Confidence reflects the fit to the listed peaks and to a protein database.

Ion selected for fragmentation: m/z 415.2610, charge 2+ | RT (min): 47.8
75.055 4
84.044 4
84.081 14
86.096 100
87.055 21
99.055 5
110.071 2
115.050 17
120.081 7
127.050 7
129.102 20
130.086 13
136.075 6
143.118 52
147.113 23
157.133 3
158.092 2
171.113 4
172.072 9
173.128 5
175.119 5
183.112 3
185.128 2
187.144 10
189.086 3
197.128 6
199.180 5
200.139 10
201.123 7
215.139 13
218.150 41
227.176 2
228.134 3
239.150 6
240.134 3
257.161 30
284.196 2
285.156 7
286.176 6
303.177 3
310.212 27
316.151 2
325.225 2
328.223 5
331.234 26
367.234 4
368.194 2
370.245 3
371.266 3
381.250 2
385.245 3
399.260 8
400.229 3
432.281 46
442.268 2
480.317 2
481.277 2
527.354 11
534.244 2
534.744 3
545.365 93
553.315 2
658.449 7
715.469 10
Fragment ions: 147.113: y1 +K | 218.150: y2 +A | 331.234: y3 +L | 432.281: y4 +T | 545.365: y5 +L | 658.449: y6 +I | 715.469: y7 +G | 115.050: b2 +GG | 172.072: b3 +G | 285.156: b4 +I | 129.102: y1-H2O | 130.086: y1-NH3 | 200.139: y2-H2O | 201.123: y2-NH3 | 527.354: y5-H2O | 481.277: b6-H2O | 87.055: a2 | 257.161: a4 | 143.118: int GI-CO | 157.133: int LA-CO | 171.113: int GI | 185.128: int LA | 187.144: int LT-CO | 197.128: int LT-H2O | 199.180: int IL-CO | 215.139: int LT | 227.176: int IL | 228.134: int GGI | 284.196: int GIL | 286.176: int TLA | 310.212: int ILT-H2O | 328.223: int ILT | 385.245: int GILT | 399.260: int LTLA | 84.081: Imm-K-NH3 | 86.096: Imm-L/I
Proposed peptide: GGGILTLAK
How sure: very high
Other contenders: none found
Elemental formula: C37H68N10O11; Theoretical neutral mass: 828.5069 Da; Matched intensity: 87%; Cleavages seen: 7 of 8; From protein: Uncharacterized protein (KIW84_070013, A0A9D4VEK6); Residues the ladder does not order: none

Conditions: Sample from Lathyrus oleraceus. Sample conditions: material: chloroplast membrane fraction; extract: sucrose gradient membrane fraction, in-gel tryptic digest. Digestion of the proteins employed trypsin. The instrument was Orbitrap Eclipse.